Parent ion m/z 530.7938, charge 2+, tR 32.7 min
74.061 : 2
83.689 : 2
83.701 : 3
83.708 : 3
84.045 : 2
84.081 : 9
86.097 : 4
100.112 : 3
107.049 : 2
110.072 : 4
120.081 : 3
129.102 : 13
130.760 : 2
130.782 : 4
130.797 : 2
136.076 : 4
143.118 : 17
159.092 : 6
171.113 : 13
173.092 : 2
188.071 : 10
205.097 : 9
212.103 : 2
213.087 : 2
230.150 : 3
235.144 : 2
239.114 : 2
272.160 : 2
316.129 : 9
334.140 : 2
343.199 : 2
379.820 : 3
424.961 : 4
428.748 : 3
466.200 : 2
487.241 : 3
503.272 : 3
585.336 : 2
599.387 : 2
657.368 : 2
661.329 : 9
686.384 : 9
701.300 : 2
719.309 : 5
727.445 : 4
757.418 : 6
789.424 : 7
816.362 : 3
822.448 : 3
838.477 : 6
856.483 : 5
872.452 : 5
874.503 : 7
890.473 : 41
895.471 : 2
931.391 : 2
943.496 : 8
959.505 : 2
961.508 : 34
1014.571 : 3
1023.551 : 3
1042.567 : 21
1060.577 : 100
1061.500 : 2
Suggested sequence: VATKKAQEW - 0.99
PTMs: none; Elemental formula: C48H77N13O14; Calculated monoisotopic mass: 1059.5713 Da; Backbone bonds with an ion: 7 of 8; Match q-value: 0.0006; Source protein: Tyrosine-protein kinase JAK1 (JAK1, P23458); Position in protein: 556-564; Residues the ladder does not order: K5-A6
Ions assigned:
- immonium T, 74.061
- immonium E-H2O, 84.045
- immonium K-NH3, 84.081
- a2, 143.118
- immonium W, 159.092
- b2, 171.113
- y1, 205.097
- b3, 272.160
- y2-H2O, 316.129
- y2, 334.140
- b8^2+, 428.748
- b6, 599.387
- y5, 661.329
- b7, 727.445
- y6, 789.424
- b8-H2O, 838.477
- b8, 856.483
- y7, 890.473
- y8-H2O, 943.496
- y8, 961.508
- precursor, 1060.577

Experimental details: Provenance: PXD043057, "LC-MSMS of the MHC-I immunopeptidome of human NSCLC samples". Organism(s): Homo sapiens. Sample conditions: material: lung tumor tissue; clinical group: non-small cell lung carcinoma; extract: MHC class I immunoprecipitation (W6/32), eluted peptides. The peptides were measured without protease digestion. Data acquired on orbitrap.